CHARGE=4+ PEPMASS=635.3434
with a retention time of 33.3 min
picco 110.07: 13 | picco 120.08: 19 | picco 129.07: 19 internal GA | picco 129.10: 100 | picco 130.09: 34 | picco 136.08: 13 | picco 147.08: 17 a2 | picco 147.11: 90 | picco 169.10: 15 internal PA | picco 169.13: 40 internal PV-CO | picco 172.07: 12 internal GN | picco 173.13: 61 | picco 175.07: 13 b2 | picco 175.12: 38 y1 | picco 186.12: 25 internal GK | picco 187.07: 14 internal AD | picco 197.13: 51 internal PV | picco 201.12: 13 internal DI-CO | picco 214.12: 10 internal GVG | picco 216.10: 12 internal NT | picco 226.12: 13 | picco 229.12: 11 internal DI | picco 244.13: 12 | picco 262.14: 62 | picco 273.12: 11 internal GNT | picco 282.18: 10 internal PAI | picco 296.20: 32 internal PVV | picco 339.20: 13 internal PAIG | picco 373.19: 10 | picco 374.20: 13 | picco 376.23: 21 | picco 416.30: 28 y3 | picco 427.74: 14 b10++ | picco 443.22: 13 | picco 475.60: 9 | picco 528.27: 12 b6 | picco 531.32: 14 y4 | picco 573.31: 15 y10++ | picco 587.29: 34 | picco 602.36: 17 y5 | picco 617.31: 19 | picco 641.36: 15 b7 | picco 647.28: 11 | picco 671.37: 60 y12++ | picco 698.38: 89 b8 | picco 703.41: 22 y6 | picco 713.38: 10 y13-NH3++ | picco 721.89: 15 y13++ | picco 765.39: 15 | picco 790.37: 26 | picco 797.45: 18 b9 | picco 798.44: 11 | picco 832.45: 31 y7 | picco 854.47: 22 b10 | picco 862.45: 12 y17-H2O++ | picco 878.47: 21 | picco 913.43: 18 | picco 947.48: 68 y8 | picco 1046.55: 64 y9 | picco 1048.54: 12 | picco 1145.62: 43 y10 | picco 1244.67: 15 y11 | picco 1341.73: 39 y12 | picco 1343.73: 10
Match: SSGKPAIGVGAGNTPVVVDETADIKR (firm)
Modified residues: none
Calculated mass: 2537.3449 Da
Error: -0.2 ppm
Backbone bonds with an ion: 18 of 25
Termini: one end was not made by the enzyme

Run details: The digestion used trypsin. Mass spectrometer Q Exactive, fragmentation HCD.